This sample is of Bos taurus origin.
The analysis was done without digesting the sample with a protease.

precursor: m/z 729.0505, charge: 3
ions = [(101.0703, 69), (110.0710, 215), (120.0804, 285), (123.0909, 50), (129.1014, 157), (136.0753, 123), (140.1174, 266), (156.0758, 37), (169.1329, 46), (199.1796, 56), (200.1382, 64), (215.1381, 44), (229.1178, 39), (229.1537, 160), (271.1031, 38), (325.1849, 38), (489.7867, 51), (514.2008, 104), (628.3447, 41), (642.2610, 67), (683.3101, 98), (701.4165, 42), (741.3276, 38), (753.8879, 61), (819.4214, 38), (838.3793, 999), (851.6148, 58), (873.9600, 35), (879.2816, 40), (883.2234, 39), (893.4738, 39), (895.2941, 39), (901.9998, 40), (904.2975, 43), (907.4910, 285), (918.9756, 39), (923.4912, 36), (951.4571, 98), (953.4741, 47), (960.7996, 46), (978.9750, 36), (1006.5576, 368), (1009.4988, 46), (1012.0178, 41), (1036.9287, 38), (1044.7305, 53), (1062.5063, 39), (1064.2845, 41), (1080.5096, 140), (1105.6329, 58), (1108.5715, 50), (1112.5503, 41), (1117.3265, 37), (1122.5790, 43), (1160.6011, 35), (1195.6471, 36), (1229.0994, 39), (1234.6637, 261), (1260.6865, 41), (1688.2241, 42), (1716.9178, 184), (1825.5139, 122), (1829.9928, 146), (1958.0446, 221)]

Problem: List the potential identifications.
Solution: LLKEYLM(ox)VVEIPVQGWDH - 99%

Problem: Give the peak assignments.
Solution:
838.3793  y7
1006.5576  b8
907.4910  b7
1234.6637  b10
110.0710  H immonium
1080.5096  y9
136.0753  Y immonium
514.2008  y4
683.3101  internal PVQGWD
951.4571  y8
101.0703  Q immonium
642.2610  y5
1105.6329  b9
199.1796  a2
169.1329  b3-H2O++
1062.5063  y9-H2O
229.1178  internal VE
741.3276  y6
271.1031  y2
325.1849  internal PVQ
156.0758  y1

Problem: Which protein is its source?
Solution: Tumor necrosis factor alpha-induced protein 3 (TNFAIP3, E1BKC3), residues 302 to 319.

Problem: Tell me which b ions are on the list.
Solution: b7, b8, b9 and b10.

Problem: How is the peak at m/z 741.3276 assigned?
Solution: You are looking at y6 at m/z 741.3276, which corresponds to the last 6 residues (VQGWDH), charge 1+.

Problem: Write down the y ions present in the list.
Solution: y1, y2, y4, y5, y6, y7, y8 and y9.